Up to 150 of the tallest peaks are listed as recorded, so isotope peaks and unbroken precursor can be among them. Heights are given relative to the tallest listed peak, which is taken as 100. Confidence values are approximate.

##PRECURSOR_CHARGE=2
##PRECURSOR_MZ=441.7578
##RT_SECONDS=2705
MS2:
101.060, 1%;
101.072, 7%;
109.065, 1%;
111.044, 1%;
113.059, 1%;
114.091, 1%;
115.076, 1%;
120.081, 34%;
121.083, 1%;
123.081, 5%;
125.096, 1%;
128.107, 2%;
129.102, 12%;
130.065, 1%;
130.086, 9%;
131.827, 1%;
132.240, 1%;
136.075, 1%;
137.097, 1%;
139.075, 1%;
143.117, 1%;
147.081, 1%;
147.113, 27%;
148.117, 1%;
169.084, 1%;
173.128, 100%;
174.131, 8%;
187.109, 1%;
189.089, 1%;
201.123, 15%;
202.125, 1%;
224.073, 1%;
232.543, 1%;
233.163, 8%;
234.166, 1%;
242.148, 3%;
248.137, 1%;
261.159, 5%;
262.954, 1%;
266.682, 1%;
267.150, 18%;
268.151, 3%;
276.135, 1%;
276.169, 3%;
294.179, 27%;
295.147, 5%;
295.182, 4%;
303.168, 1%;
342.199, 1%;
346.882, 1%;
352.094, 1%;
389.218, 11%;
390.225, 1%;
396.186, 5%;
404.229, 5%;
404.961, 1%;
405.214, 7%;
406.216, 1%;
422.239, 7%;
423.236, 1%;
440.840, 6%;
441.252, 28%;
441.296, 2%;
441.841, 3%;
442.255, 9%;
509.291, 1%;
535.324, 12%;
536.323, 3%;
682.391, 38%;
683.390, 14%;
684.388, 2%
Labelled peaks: {"147.113": "y1", "294.179": "y2", "422.239": "y3", "535.324": "y4", "682.391": "y5", "201.123": "b2", "129.102": "y1-H2O", "130.086": "y1-NH3", "276.169": "y2-H2O", "404.229": "y3-H2O", "405.214": "y3-NH3", "173.128": "a2", "233.163": "int LF-CO", "242.148": "int LQ", "261.159": "int LF", "276.135": "int QF", "389.218": "int FLQ", "101.072": "imm Q", "120.081": "imm F", "121.083": "imm F+i", "148.117": "y1+i", "174.131": "a2+i", "202.125": "b2+i", "234.166": "int LF-CO+i", "295.182": "y2+i", "390.225": "int FLQ+i", "406.216": "y3-NH3+i", "536.323": "y4+i", "683.390": "y5+i", "684.388": "y5+2i"}
Best candidate: SLFLQFK
Assignment confidence: 99%
Lower-ranked matches: none
PTMs: none | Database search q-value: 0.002 | Source protein: Bacillopeptidase F (bpr, P16397) | Residues: 705-711 | Protein's organism: Bacillus subtilis

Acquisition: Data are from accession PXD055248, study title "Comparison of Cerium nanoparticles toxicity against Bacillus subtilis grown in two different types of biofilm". Source organism: Bacillus subtilis. Recorded for this sample: strain: NCIB3610. Proteins were subjected to digestion with trypsin. Acquired on Q Exactive.